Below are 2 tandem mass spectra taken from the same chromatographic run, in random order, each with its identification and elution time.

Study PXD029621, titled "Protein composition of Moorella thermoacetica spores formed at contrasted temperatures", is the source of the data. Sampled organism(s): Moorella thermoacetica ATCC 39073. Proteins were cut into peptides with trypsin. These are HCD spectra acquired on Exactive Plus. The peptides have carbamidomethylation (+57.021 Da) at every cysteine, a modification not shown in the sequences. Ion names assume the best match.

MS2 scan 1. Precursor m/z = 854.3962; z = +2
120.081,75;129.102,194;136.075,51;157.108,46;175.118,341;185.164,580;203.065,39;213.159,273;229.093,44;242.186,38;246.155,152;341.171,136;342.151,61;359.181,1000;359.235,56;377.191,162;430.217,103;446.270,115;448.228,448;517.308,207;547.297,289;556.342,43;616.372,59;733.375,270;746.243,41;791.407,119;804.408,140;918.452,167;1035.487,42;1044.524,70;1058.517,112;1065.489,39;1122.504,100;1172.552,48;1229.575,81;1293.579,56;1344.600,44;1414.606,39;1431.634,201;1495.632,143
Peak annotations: y1+ = 175.12, y2+ = 377.19, y3+ = 448.23, y4+ = 547.30, y5+ = 733.38, y6+ = 804.41, y7+ = 918.45, y8+ = 1065.49, y9+ = 1122.50, y11+ = 1293.58, y13+ = 1495.63, b2+ = 213.16, y1-H2O+ = 157.11, y2-H2O+ = 359.18, y3-H2O+ = 430.22, y9-CH4SO+ = 1058.52, y10-CH4SO+ = 1172.55, y11-CH4SO+ = 1229.58, y12-CH4SO+ = 1344.60, y13-CH4SO+ = 1431.63, a2+ = 185.16, internal SD = 203.07, internal GNG = 229.09
Peptide: IVSDGNGM(ox)NAWVAW(ox)R
ID confidence: highly likely
Eluted at 40.9 min

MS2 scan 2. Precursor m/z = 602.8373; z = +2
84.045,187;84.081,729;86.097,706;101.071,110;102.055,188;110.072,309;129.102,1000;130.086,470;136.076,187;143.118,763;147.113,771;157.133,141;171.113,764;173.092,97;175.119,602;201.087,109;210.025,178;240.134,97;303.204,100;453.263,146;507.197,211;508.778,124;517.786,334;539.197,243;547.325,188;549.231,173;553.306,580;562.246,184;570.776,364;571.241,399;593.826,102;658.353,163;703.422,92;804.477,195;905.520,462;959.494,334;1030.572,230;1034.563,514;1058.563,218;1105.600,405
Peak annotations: y1+ = 147.11, y3+ = 303.20, y5+ = 547.33, y6+ = 703.42, y7+ = 804.48, y8+ = 905.52, y8++ = 453.26, y9+ = 1034.56, y9++ = 517.79, y10+ = 1105.60, y10++ = 553.31, b2+ = 171.11, b6+ = 658.35, b9+ = 959.49, b10+ = 1058.56, y1-H2O+ = 129.10, y1-NH3+ = 130.09, y9-H2O++ = 508.78, a2+ = 143.12, a10+ = 1030.57, internal AE-CO = 173.09, internal AE = 201.09, imm. E-H2O = 84.05, imm. K-NH3 = 84.08, imm. E = 102.06
Peptide: VAETTRPFGVK
ID confidence: almost certain
Eluted at 28.5 min